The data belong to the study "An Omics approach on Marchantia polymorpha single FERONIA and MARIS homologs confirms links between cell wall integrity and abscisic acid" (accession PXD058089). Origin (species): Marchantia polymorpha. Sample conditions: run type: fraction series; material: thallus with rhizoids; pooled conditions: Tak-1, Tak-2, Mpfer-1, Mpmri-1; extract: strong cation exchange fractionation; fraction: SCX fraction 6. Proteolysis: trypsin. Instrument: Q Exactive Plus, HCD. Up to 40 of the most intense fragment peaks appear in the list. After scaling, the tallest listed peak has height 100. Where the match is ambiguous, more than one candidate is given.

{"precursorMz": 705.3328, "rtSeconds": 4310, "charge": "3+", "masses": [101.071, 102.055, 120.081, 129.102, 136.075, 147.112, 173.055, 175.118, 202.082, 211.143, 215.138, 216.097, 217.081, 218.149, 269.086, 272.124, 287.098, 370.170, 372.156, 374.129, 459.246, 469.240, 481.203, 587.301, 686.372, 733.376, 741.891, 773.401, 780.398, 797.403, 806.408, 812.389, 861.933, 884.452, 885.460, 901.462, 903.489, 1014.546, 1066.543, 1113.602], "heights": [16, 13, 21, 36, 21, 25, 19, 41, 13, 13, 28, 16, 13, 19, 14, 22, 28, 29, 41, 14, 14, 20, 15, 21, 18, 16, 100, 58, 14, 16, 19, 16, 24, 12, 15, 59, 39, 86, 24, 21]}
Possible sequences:
  DGNSEEPSNAVIQSVQFHR, 0.99
Mods: none
Formula: C88H136N28O33
Theoretical neutral mass: 2112.9825 Da
Precursor error: -2.8 ppm
Bond coverage: 13 of 18
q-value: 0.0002
From protein: U3 small nucleolar RNA-associated protein 18 homolog (AXG93_167s1380, A0A176WNC4)
Protein's organism: Marchantia polymorpha
Precursor neutral mass: 2112.977 Da
Order not fixed by the main ion series: D1-G2, P7-A10, F17-H18
Fragment annotation:
ion	m/z
imm Q	101.071
imm E	102.055
imm F	120.081
b2	173.055
y1	175.118
int. NS	202.082
int. QS	216.097
int. SE	217.081
b3-H2O	269.086
b3	287.098
int. PSNA	370.170
b4	374.129
y3	459.246
int. PSNAV	469.240
y4	587.301
y5	686.372
y13-NH3(2+)	733.376
y13(2+)	741.891
y6	773.401
y14-H2O(2+)	797.403
y14(2+)	806.408
y15-H2O(2+)	861.933
y7	901.462
y8	1014.546
y9	1113.602